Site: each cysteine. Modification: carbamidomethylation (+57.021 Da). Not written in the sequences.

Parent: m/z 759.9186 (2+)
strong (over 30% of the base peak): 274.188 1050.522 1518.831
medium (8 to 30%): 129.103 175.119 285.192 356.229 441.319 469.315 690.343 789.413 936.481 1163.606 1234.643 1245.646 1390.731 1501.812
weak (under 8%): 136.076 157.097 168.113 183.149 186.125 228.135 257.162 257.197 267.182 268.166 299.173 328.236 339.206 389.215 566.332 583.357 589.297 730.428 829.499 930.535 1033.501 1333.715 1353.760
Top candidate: KGVAINFVTAEDVR
Match confidence: near certain, 99%
Molecular formula: C67H111N19O21
Error: +1.6 ppm
Bond coverage: 12 of 13
Measured neutral mass: 1517.823 Da
Order not shown by the fragments: A10-E11
Labelled peaks: 175.119 is y1 | 274.188 is y2 | 389.215 is y3 | 589.297 is y5 | 690.343 is y6 | 789.413 is y7 | 936.481 is y8 | 1050.522 is y9 | 1163.606 is y10 | 1234.643 is y11 | 1333.715 is y12 | 1390.731 is y13 | 186.125 is b2 | 285.192 is b3 | 356.229 is b4 | 469.315 is b5 | 583.357 is b6 | 730.428 is b7 | 829.499 is b8 | 930.535 is b9 | 1245.646 is b12 | 257.162 is y2-NH3 | 1033.501 is y9-NH3 | 168.113 is b2-H2O | 267.182 is b3-H2O | 268.166 is b3-NH3 | 339.206 is b4-NH3 | 566.332 is b6-NH3 | 257.197 is a3 | 328.236 is a4 | 441.319 is a5 | 1518.831 is prec | 129.103 is internal GV-CO | 157.097 is internal GV | 228.135 is internal IN | 299.173 is internal AIN

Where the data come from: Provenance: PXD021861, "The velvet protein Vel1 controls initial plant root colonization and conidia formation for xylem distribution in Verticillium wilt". Sampled organism(s): Verticillium dahliae JR2. Conditions of this sample: strain: JR2; material: mycelium; medium: potato dextrose medium; time: 72 h growth; extract: GFP-Trap affinity pull-down. The digestion used trypsin. Acquisition was done on Q Exactive HF. Processing: isotope clusters collapsed and converted to charge 1; other peaks left as measured.